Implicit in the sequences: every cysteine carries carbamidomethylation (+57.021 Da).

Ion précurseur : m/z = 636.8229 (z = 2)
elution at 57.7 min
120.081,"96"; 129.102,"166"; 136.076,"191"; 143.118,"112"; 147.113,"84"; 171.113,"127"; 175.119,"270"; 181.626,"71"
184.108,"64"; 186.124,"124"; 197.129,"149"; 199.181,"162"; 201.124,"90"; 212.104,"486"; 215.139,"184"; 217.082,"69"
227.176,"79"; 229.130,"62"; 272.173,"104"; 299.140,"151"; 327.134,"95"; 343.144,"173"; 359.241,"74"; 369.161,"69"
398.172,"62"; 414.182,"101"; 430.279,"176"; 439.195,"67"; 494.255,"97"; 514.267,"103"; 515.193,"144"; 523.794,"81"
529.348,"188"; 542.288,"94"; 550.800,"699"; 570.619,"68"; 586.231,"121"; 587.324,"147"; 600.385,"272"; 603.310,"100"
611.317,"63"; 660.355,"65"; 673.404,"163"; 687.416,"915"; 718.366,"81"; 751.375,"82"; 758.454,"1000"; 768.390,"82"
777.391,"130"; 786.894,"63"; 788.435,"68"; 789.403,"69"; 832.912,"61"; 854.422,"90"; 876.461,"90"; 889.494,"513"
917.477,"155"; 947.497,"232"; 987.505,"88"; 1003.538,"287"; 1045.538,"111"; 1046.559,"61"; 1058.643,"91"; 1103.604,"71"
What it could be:
1. GDPNMASAVAAIR, 99%
Modified residues: none | Calculated monoisotopic mass: 1271.6292 Da | Error: +1.6 ppm | Backbone bonds with an ion: 10 of 12 | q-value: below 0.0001 | Source protein: Translation initiation factor eIF2B subunit alpha (Eif2b1, A0A8C2MXF7) | Position in protein: 16-28 | Organism: Cricetulus griseus | Measured neutral mass: 1271.631 Da | Order taken from the database: G1-D2, A11-I12
Interpreted peaks: 758.454 y8; 687.416 y7; 550.800 y11++; 889.494 y9; 212.104 internal-PN; 1003.538 y10; 600.385 y6; 175.119 y1; 529.348 y5; 430.279 y4; 343.144 internal-PNM; 515.193 b5; 171.113 internal-AV; 586.231 b6; 143.118 internal-AV-CO; 414.182 internal-PNMA; 542.288 y11-NH3++; 359.241 y3; 184.108 internal-PN-CO

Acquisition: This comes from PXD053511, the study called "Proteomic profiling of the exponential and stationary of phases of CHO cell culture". This sample is of Cricetulus griseus origin. Sample conditions: strain: CHO-K1GS (non-antibody producing); material: cell pellet; medium: CD FortiCHO with 4 mM L-glutamine; treatment: cycloheximide before harvest; dose: 100 µg/ml for 5 min; time: 96 h (exponential phase). For digestion, trypsin was used. Note that the data were acquired on Orbitrap Eclipse with HCD fragmentation.